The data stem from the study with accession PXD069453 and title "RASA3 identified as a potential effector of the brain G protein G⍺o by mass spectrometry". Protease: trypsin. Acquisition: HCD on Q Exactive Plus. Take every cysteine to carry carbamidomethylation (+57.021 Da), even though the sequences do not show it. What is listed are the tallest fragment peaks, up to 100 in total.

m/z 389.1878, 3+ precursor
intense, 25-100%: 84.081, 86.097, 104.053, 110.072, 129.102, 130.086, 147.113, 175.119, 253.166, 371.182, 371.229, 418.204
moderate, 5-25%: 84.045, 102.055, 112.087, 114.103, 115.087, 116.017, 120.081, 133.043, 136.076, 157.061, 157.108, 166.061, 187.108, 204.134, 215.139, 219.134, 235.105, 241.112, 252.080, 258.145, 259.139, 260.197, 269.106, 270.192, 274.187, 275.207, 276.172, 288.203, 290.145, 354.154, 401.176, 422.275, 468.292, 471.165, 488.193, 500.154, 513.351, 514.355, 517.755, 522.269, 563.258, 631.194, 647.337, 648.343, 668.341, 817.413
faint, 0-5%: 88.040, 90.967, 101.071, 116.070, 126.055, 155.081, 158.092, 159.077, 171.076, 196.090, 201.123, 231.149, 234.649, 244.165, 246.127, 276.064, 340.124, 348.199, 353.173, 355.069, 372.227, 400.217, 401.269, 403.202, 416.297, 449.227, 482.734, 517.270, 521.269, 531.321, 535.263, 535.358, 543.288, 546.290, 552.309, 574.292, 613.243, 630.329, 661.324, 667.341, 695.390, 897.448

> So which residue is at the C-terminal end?
Lysine (K).

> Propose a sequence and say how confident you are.
MHSDCIFKK - 0.99

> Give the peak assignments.
imm(K-NH3) = 84.081, imm(L/I) = 86.097, imm(D) = 88.040, imm(M) = 104.053, imm(H) = 110.072, imm(F) = 120.081, y1-H2O = 129.102, y1-NH3 = 130.086, imm(C(cam)) = 133.043, y1 = 147.113, a2 = 241.112, b2 = 269.106, y2 = 275.207, internal-HSD = 340.124, y5++ = 348.199, y3 = 422.275, y7++ = 449.227, b4 = 471.165, internal-HSDC = 500.154, y8++ = 517.755, y4 = 535.358, b5 = 631.194, y5 = 695.390, y7 = 897.448